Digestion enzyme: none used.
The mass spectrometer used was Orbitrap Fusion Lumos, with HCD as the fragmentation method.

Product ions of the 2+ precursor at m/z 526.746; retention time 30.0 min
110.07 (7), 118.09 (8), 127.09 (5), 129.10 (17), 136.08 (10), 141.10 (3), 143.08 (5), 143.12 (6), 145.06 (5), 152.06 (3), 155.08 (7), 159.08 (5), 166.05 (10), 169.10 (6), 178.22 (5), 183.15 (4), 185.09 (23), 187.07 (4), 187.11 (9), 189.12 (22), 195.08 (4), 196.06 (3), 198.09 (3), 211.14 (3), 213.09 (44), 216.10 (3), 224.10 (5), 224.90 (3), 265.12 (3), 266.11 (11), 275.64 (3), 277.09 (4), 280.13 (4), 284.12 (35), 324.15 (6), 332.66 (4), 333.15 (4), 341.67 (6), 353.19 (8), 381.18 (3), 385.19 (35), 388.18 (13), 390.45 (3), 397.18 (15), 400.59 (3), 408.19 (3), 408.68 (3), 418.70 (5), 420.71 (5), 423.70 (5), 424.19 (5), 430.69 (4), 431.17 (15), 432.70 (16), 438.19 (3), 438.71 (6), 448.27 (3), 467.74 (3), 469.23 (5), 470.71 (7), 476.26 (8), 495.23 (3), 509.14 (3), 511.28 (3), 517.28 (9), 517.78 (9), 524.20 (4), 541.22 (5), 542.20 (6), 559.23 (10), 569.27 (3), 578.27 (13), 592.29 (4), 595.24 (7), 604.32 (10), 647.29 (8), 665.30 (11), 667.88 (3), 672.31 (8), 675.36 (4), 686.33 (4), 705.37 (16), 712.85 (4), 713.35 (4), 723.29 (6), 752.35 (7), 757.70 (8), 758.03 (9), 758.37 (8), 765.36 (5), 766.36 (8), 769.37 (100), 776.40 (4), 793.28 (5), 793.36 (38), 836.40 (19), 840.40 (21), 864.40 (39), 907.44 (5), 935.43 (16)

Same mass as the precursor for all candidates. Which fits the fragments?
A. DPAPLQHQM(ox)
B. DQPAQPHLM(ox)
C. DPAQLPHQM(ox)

A (DPAPLQHQM(ox)).

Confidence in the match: 99%
Ions assigned: 110.07 is immonium H | 166.05 is y1 | 185.09 is a2 | 195.08 is b2-18 | 213.09 is b2 | 266.11 is b3-18 | 277.09 is y2-17 | 284.12 is b3 | 353.19 is y6-64^2 | 381.18 is b4 | 385.19 is y6^2 | 420.71 is y7^2 | 431.17 is y3 | 469.23 is y8^2 | 476.26 is internal PLQH | 495.23 is y4-64 | 541.22 is y4-18 | 542.20 is y4-17 | 559.23 is y4 | 604.32 is internal PLQHQ | 672.31 is y5 | 705.37 is y6-64 | 769.37 is y6 | 840.40 is y7